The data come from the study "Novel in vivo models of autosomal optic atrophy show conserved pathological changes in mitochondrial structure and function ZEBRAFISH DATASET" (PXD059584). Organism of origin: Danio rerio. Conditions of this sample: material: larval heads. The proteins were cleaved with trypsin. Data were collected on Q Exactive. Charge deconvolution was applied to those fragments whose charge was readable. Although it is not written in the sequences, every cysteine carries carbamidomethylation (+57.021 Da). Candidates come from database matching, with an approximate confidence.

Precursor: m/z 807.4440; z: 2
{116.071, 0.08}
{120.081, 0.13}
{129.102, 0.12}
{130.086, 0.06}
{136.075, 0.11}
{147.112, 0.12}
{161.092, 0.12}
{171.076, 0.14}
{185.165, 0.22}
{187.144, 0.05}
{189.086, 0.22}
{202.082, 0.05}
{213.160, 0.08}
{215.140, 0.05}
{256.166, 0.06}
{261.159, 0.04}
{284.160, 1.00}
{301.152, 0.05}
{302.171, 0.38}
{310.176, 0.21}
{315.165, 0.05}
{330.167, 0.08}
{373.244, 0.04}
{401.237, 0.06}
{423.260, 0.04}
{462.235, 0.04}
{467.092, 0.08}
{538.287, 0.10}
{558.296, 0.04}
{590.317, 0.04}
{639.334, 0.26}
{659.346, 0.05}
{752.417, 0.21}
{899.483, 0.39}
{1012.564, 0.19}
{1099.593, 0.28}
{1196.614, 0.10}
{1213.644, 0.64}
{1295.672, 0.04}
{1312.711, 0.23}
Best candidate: STLVNSLFLTDLYK, probability 99%
Mods: none; Chemical formula: C75H120N16O23; Matched intensity: 95%; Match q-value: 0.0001
Labelled peaks: 120.081: F immonium | 129.102: y1-H2O | 130.086: y1-NH3 | 136.075: Y immonium | 147.112: y1 | 161.092: a2 | 171.076: b2-H2O | 185.165: int LV-CO | 187.144: int TL-CO | 189.086: b2 | 202.082: int NS | 213.160: int LV | 215.140: int TL | 261.159: int LF | 284.160: b3-H2O | 301.152: int VNS | 302.171: b3 | 310.176: y2 | 315.165: int NSL | 330.167: int LTD | 373.244: a4 | 401.237: b4 | 423.260: y3 | 462.235: int NSLF | 538.287: y4 | 639.334: y5 | 752.417: y6 | 899.483: y7 | 1012.564: y8 | 1099.593: y9 | 1196.614: y10-NH3 | 1213.644: y10 | 1295.672: y11-NH3 | 1312.711: y11